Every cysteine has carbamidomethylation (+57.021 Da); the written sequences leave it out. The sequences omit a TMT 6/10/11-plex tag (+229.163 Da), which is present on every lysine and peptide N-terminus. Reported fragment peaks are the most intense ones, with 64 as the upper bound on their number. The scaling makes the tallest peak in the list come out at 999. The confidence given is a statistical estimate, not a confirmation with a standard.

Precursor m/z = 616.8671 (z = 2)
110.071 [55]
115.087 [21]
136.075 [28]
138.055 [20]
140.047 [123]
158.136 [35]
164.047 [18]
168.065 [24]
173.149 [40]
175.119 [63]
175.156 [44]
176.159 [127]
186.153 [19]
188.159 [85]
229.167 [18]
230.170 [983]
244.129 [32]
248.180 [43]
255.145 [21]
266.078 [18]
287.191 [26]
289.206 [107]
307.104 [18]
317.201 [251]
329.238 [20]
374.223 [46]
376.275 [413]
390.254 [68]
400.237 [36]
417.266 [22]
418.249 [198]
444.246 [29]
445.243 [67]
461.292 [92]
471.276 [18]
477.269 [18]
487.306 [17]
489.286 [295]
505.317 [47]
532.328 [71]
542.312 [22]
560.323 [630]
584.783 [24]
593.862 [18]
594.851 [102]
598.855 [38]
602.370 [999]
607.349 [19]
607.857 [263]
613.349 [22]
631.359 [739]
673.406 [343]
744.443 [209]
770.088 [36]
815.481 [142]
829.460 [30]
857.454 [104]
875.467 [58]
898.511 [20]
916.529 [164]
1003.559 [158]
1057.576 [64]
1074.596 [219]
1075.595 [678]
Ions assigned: 376.28 = y1 +K, 505.32 = y2 +E, 602.37 = y3 +P, 673.41 = y4 +A, 744.44 = y5 +A, 815.48 = y6 +A, 916.53 = y7 +T, 317.20 = b1 +S, 418.25 = b2 +T, 489.29 = b3 +A, 560.32 = b4 +A, 631.36 = b5 +A, 857.45 = b7 +PE, 487.31 = y2-H2O, 898.51 = y7-H2O, 400.24 = b2-H2O, 471.28 = b3-H2O, 542.31 = b4-H2O, 613.35 = b5-H2O, 289.21 = a1, 390.25 = a2, 461.29 = a3, 532.33 = a4, 829.46 = a7, 607.86 = prec-H2O^2, 244.13 = int. TAA, 230.17 = intact tag
First choice: STAAAPEK (firm)
Modified residues: only the fixed ones
Molecular formula: C48[13C]8H95N11[15N]2O17
Mass error: +1.5 ppm
Explained intensity: 72%
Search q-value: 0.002
From protein: NADH-ubiquinone oxidoreductase 75 kDa subunit, mitochondrial (NEMVEDRAFT_v1g226219, A7RI03)
Peptide ends: one end was not made by the enzyme
Order not shown by the fragments: none

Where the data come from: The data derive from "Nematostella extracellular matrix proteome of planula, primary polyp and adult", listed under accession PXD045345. The biological source of the sample is Nematostella vectensis. The sample: material: decellularized mesoglea (extracellular matrix). The protease used was trypsin. These spectra were measured on Q Exactive.